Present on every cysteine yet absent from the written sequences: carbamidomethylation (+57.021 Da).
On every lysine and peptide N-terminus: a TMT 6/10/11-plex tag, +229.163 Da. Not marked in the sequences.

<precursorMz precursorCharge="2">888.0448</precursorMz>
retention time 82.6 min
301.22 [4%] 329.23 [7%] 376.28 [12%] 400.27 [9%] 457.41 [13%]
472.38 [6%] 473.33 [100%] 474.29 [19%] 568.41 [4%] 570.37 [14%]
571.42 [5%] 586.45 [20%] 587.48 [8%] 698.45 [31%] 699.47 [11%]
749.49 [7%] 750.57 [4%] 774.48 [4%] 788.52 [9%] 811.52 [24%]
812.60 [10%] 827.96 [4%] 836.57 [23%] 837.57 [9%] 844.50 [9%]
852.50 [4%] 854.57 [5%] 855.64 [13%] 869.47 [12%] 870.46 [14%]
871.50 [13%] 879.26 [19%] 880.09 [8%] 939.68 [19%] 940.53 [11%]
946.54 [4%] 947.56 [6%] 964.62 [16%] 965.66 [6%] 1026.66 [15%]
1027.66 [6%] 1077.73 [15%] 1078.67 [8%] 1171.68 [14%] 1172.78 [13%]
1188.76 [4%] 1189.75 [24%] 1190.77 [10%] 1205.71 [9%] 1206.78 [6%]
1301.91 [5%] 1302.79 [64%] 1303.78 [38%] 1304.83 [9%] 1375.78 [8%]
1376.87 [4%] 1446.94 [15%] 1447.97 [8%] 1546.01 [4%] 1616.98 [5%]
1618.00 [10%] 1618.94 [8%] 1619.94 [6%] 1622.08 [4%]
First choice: VAGLQLQSYLPK
Posterior probability: 99%
Next best: none
Calculated monoisotopic mass: 1774.0759 Da
Backbone bonds with an ion: 11 of 11
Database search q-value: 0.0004
Precursor neutral mass: 1774.075 Da
Stretches of unproven order: none
Ions assigned:
* 473.33 = y2
* 1302.79 = b10
* 1303.78 = b10 isotope
* 698.45 = b5
* 1189.75 = b9
* 811.52 = b6
* 836.57 = y5
* 586.45 = y3
* 474.29 = y2 isotope
* 939.68 = b7
* 879.26 = precursor-H2O 2+
* 964.62 = y6
* 1026.66 = b8
* 1077.73 = y7
* 1446.94 = y11
* 1171.68 = b9-H2O
* 570.37 = b4
* 457.41 = b3
* 376.28 = y1
* 940.53 = b7 isotope
* 699.47 = b5 isotope
* 1190.77 = b9 isotope
* 812.60 = b6 isotope
* 1205.71 = y8
* 400.27 = b2
* 837.57 = y5 isotope
* 1375.78 = y10
* 1447.97 = y11 isotope
* 587.48 = y3 isotope
* 1078.67 = y7 isotope
* 749.49 = y4
* 329.23 = b1
* 965.66 = y6 isotope
* 1027.66 = b8 isotope
* 947.56 = y6-NH3
* 1206.78 = y8 isotope
* 1301.91 = y9-NH3
* 571.42 = b4 isotope
* 946.54 = y6-H2O
* 1376.87 = y10 isotope
* 1188.76 = y8-NH3
* 301.22 = a1
* 568.41 = y3-H2O

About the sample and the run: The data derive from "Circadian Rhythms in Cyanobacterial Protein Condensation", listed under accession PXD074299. The sample under study is from Synechococcus elongatus PCC 7942 = FACHB-805. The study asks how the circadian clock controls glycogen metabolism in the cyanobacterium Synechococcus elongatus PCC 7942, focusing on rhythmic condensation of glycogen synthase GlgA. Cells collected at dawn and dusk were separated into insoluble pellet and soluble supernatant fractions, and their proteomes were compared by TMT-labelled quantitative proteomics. Experimental condition: strain: PCC 7942; time: dusk; extract: soluble supernatant fraction. Proteins were proteolysed with trypsin. Which instrument and fragmentation? Orbitrap Fusion Lumos and CID. Fragments were measured at unit resolution, so match them within 0.5 m/z.